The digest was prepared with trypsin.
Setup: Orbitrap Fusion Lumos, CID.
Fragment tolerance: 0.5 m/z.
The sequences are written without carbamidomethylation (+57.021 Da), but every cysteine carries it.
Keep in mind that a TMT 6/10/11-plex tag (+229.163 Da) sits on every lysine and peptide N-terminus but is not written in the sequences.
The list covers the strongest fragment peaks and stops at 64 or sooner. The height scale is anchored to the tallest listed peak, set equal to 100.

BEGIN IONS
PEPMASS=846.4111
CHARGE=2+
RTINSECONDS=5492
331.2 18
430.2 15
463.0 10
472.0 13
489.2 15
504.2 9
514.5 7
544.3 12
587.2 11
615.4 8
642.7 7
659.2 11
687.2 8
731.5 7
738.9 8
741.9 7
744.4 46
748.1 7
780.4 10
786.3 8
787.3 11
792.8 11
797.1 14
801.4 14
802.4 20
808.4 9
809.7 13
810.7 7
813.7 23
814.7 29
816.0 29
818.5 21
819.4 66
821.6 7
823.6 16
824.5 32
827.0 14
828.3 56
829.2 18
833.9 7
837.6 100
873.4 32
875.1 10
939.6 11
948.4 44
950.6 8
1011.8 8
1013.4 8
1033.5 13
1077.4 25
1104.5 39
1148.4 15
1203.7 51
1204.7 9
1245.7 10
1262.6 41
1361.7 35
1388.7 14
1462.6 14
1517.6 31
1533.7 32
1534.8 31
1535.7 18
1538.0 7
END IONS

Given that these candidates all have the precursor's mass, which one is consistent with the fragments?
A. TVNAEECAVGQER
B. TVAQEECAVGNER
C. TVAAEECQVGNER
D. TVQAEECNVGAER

TVNAEECAVGQER, choice A. Per candidate, the matched b and y ions number 19 for A, 6 for B, 6 for C and 6 for D.

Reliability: confident, 99%
Matched peaks: [(331.2, "b1"), (430.2, "b2"), (489.2, "y4"), (544.3, "b3"), (587.2, "a4"), (615.4, "b4"), (659.2, "y6"), (744.4, "b5"), (801.4, "y7-H2O"), (802.4, "y7-NH3"), (819.4, "y7"), (837.6, "prec-H2O^2"), (873.4, "b6"), (948.4, "y8"), (1033.5, "b7"), (1077.4, "y9"), (1104.5, "b8"), (1148.4, "y10"), (1203.7, "b9"), (1204.7, "b9+i"), (1262.6, "y11"), (1361.7, "y12"), (1388.7, "b11"), (1517.6, "b12")]